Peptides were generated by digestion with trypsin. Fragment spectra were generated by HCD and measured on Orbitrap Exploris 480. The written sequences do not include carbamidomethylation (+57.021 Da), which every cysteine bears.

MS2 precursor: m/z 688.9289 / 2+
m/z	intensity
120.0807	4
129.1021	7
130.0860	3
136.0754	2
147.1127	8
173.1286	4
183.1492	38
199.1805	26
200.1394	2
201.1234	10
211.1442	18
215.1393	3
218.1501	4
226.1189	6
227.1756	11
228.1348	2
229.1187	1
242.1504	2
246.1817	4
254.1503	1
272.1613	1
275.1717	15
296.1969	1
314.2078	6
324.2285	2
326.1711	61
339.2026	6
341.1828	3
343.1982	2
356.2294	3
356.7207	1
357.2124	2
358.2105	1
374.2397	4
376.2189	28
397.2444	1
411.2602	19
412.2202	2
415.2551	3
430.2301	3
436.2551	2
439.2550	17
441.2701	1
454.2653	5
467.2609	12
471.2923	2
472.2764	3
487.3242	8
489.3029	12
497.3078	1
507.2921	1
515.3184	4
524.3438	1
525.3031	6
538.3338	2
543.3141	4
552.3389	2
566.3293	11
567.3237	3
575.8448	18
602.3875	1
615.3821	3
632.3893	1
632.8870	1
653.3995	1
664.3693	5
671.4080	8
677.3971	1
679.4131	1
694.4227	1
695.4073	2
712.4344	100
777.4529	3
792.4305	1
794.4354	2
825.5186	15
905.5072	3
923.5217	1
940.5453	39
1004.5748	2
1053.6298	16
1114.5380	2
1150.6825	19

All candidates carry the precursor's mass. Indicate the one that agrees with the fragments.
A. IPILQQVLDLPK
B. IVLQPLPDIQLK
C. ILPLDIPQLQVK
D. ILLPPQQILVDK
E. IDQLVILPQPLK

ILPLDIPQLQVK, listed as C.

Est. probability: 99%
Peak identities:
ion	m/z
y1-H2O	129.1021
y1-NH3	130.0860
y1	147.1127
int LP-CO	183.1492
a2	199.1805
int QV-CO	200.1394
int LD-CO	201.1234
int LP	211.1442
int PQ	226.1189
b2	227.1756
int QV	228.1348
int LD	229.1187
int QL	242.1504
y2	246.1817
b3	324.2285
int PLD	326.1711
int IPQ	339.2026
y3-H2O	356.2294
y6++	356.7207
y3-NH3	357.2124
y3	374.2397
int LPLD	439.2550
int PQLQ	467.2609
y4	487.3242
a5	524.3438
b5	552.3389
int PQLQV	566.3293
y10++	575.8448
y5	615.3821
y11++	632.3893
y11++ M+1	632.8870
int PLDIPQ	664.3693
y6-NH3	695.4073
y6	712.4344
y7	825.5186
y8-NH3	923.5217
y8	940.5453
y9	1053.6298
y10	1150.6825